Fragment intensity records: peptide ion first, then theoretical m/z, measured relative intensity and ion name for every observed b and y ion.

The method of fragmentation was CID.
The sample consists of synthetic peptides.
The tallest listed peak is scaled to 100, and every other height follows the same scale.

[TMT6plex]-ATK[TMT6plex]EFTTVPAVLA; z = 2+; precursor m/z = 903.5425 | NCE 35
{470.297, 10} <y(5)>
{569.366, 4} <y(6)>
{619.363, 21} <b(7)^2>
{668.897, 93} <b(8)^2>
{670.413, 11} <y(7)>
{717.424, 4} <b(9)^2>
{752.942, 45} <b(10)^2>
{802.477, 100} <b(11)^2>
{859.019, 60} <b(12)^2>
{888.555, 1} <b(4)>
{1035.624, 2} <b(5)>
{1136.672, 2} <b(6)>
{1237.719, 4} <b(7)>
{1336.788, 28} <b(8)>

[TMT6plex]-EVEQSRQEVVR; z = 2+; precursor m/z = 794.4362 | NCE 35
{274.187, 2} <y(2)>
{359.213, 11} <b(1)>
{373.256, 21} <y(3)>
{458.281, 6} <b(2)>
{479.761, 3} <b(6)^2>
{501.278, 19} <y(8)^2>
{502.298, 4} <y(4)>
{543.791, 4} <b(7)^2>
{565.799, 5} <y(9)^2>
{587.324, 34} <b(3)>
{608.312, 20} <b(8)^2>
{615.333, 100} <y(10)^2>
{630.357, 17} <y(5)>
{657.846, 15} <b(9)^2>
{707.380, 50} <b(10)^2>
{715.382, 34} <b(4)>
{802.414, 4} <b(5)>
{873.490, 5} <y(7)>
{958.516, 8} <b(6)>
{1001.549, 19} <y(8)>
{1086.574, 3} <b(7)>
{1130.591, 1} <y(9)>
{1215.617, 27} <b(8)>
{1229.660, 5} <y(10)>
{1314.685, 6} <b(9)>
{1413.754, 37} <b(10)>

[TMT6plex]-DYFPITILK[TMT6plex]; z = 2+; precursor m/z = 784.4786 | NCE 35
{345.197, 21} <b(1)>
{376.276, 16} <y(1)>
{489.360, 20} <y(2)>
{508.260, 34} <b(2)>
{602.444, 11} <y(3)>
{655.329, 66} <b(3)>
{703.492, 20} <y(4)>
{752.382, 6} <b(4)>
{816.576, 4} <y(5)>
{865.466, 11} <b(5)>
{913.628, 100} <y(6)>
{966.513, 9} <b(6)>
{1060.697, 21} <y(7)>
{1079.597, 8} <b(7)>
{1192.682, 10} <b(8)>
{1223.760, 12} <y(8)>

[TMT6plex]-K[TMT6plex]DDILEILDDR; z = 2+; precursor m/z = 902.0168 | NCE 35
{290.146, 37} <y(2)>
{405.173, 3} <y(3)>
{518.257, 4} <y(4)>
{522.329, 8} <b(5)^2>
{586.850, 22} <b(6)^2>
{587.428, 39} <b(1)>
{631.341, 27} <y(5)>
{643.392, 22} <b(7)^2>
{699.934, 9} <b(8)^2>
{702.455, 65} <b(2)>
{757.448, 20} <b(9)^2>
{760.384, 7} <y(6)>
{814.961, 23} <b(10)^2>
{817.482, 100} <b(3)>
{873.468, 13} <y(7)>
{930.566, 9} <b(4)>
{986.552, 70} <y(8)>
{1043.650, 13} <b(5)>
{1101.579, 44} <y(9)>
{1172.693, 36} <b(6)>
{1216.606, 12} <y(10)>
{1285.777, 12} <b(7)>
{1398.861, 6} <b(8)>
{1513.888, 72} <b(9)>
{1628.915, 42} <b(10)>

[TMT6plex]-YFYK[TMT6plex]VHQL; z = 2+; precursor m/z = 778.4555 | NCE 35
{248.648, 4} <y(4)^2>
{260.160, 1} <y(2)>
{393.234, 9} <b(1)>
{397.219, 4} <y(3)>
{508.808, 1} <y(6)^2>
{530.815, 9} <b(4)^2>
{540.302, 8} <b(2)>
{580.349, 12} <b(5)^2>
{582.342, 1} <y(7)^2>
{648.879, 47} <b(6)^2>
{703.365, 29} <b(3)>
{712.908, 100} <b(7)^2>
{853.546, 5} <y(5)>
{1016.609, 8} <y(6)>
{1060.623, 9} <b(4)>
{1159.692, 15} <b(5)>
{1163.677, 13} <y(7)>
{1296.750, 5} <b(6)>

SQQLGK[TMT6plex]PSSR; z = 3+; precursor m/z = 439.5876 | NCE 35
{175.119, 1} <y(1)>
{216.098, 15} <b(2)>
{344.156, 7} <b(3)>
{402.250, 5} <y(5)^2>
{446.236, 36} <y(4)>
{457.241, 8} <b(4)>
{487.303, 24} <y(7)^2>
{514.262, 2} <b(5)>
{528.306, 3} <b(8)^2>
{551.333, 100} <y(8)^2>
{571.822, 1} <b(9)^2>

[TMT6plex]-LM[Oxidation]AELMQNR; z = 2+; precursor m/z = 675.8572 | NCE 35
{343.254, 50} <b(1)>
{661.345, 100} <y(5)>
{690.369, 50} <b(4)>
{934.494, 50} <b(6)>

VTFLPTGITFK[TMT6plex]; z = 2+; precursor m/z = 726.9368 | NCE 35
{348.192, 10} <b(3)>
{376.276, 28} <y(1)>
{448.276, 1} <y(6)^2>
{461.276, 19} <b(4)>
{496.803, 38} <y(7)^2>
{523.344, 19} <y(2)>
{558.329, 2} <b(5)>
{624.392, 38} <y(3)>
{626.879, 13} <y(9)^2>
{659.376, 8} <b(6)>
{677.403, 23} <y(10)^2>
{716.398, 6} <b(7)>
{737.476, 6} <y(4)>
{794.497, 10} <y(5)>
{829.482, 18} <b(8)>
{895.545, 5} <y(6)>
{930.529, 8} <b(9)>
{992.598, 100} <y(7)>
{1077.598, 6} <b(10)>
{1105.682, 4} <y(8)>
{1252.750, 2} <y(9)>

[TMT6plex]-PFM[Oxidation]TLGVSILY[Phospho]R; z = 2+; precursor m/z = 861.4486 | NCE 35
{418.149, 2} <y(2)>
{474.291, 3} <b(2)>
{500.765, 1} <y(8)^2>
{531.233, 3} <y(3)>
{621.327, 5} <b(3)>
{624.807, 1} <y(10)^2>
{644.317, 3} <y(4)>
{698.341, 2} <y(11)^2>
{722.374, 4} <b(4)>
{731.349, 7} <y(5)>
{830.417, 100} <y(6)>
{835.459, 11} <b(5)>
{887.439, 7} <y(7)>
{892.480, 3} <b(6)>
{991.548, 5} <b(7)>
{1000.523, 4} <y(8)>
{1078.580, 3} <b(8)>
{1101.570, 3} <y(9)>
{1191.665, 2} <b(9)>
{1248.606, 3} <y(10)>
{1304.749, 2} <b(10)>
{1547.778, 3} <b(11)>

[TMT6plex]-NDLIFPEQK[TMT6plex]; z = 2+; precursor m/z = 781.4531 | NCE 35
{344.213, 9} <b(1)>
{376.276, 11} <y(1)>
{459.240, 69} <b(2)>
{504.334, 24} <y(2)>
{572.324, 44} <b(3)>
{633.377, 4} <y(3)>
{685.408, 74} <b(4)>
{730.430, 100} <y(4)>
{832.477, 69} <b(5)>
{877.498, 79} <y(5)>
{929.529, 1} <b(6)>
{990.582, 23} <y(6)>
{1058.572, 16} <b(7)>
{1103.666, 47} <y(7)>
{1186.631, 7} <b(8)>
{1218.693, 6} <y(8)>

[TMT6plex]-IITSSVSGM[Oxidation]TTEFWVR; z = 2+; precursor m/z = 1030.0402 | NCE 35
{343.254, 100} <b(1)>
{456.338, 100} <b(2)>
{557.386, 100} <b(3)>
{607.335, 100} <y(4)>
{644.418, 50} <b(4)>
{731.450, 100} <b(5)>
{830.518, 100} <b(6)>
{917.551, 100} <b(7)>
{938.473, 50} <y(7)>
{974.572, 100} <b(8)>
{1229.562, 100} <y(10)>
{1603.742, 50} <y(14)>
{1716.826, 50} <y(15)>

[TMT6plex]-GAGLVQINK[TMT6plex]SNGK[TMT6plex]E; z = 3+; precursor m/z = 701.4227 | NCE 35
{287.192, 16} <b(1)>
{358.229, 11} <b(2)>
{415.250, 19} <b(3)>
{505.318, 5} <y(2)>
{528.334, 35} <b(4)>
{560.840, 14} <y(6)^2>
{562.340, 22} <y(3)>
{617.861, 30} <y(7)^2>
{627.403, 100} <b(5)>
{670.427, 59} <b(9)^2>
{674.403, 46} <y(8)^2>
{676.383, 19} <y(4)>
{713.943, 14} <b(10)^2>
{738.433, 24} <y(9)^2>
{755.461, 32} <b(6)>
{763.415, 43} <y(5)>
{770.964, 27} <b(11)^2>
{787.967, 38} <y(10)^2>
{799.475, 16} <b(12)^2>
{844.509, 3} <y(11)^2>
{868.545, 19} <b(7)>
{873.020, 68} <y(12)^2>
{908.538, 14} <y(13)^2>
{978.104, 3} <b(13)^2>
{982.588, 11} <b(8)>
{1120.673, 3} <y(6)>
{1234.716, 11} <y(7)>
{1347.800, 3} <y(8)>

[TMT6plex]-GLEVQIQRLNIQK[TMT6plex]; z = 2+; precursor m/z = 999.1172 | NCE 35
{287.192, 4} <b(1)>
{376.276, 100} <y(1)>
{400.276, 18} <b(2)>
{504.334, 48} <y(2)>
{529.318, 88} <b(3)>
{564.856, 2} <y(7)^2>
{577.348, 10} <b(8)^2>
{617.418, 28} <y(3)>
{621.398, 6} <y(8)^2>
{628.387, 50} <b(4)>
{633.890, 8} <b(9)^2>
{685.427, 26} <y(9)^2>
{690.912, 32} <b(10)^2>
{731.461, 54} <y(4)>
{734.962, 76} <y(10)^2>
{747.454, 20} <b(11)^2>
{756.445, 86} <b(5)>
{799.483, 16} <y(11)^2>
{811.483, 68} <b(12)^2>
{844.545, 56} <y(5)>
{856.025, 32} <y(12)^2>
{869.529, 48} <b(6)>
{1000.646, 6} <y(6)>
{1128.705, 30} <y(7)>
{1153.689, 40} <b(8)>
{1241.789, 46} <y(8)>
{1266.773, 24} <b(9)>
{1369.848, 50} <y(9)>
{1380.816, 28} <b(10)>
{1468.916, 66} <y(10)>
{1493.900, 60} <b(11)>
{1597.959, 22} <y(11)>
{1621.959, 62} <b(12)>
{1711.043, 10} <y(12)>

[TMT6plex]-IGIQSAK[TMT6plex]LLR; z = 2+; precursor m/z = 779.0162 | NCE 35
{343.254, 5} <b(1)>
{400.276, 3} <b(2)>
{401.287, 1} <y(3)>
{415.295, 2} <y(5)^2>
{513.360, 3} <b(3)>
{522.840, 100} <y(7)^2>
{578.876, 2} <b(7)^2>
{579.382, 1} <y(8)^2>
{635.418, 5} <b(8)^2>
{641.418, 3} <b(4)>
{691.960, 6} <b(9)^2>
{728.450, 9} <b(5)>
{758.545, 3} <y(4)>
{829.582, 2} <y(5)>
{916.614, 3} <y(6)>
{1044.673, 6} <y(7)>
{1156.745, 1} <b(7)>
{1157.757, 1} <y(8)>
{1214.778, 12} <y(9)>
{1269.829, 2} <b(8)>
{1382.914, 5} <b(9)>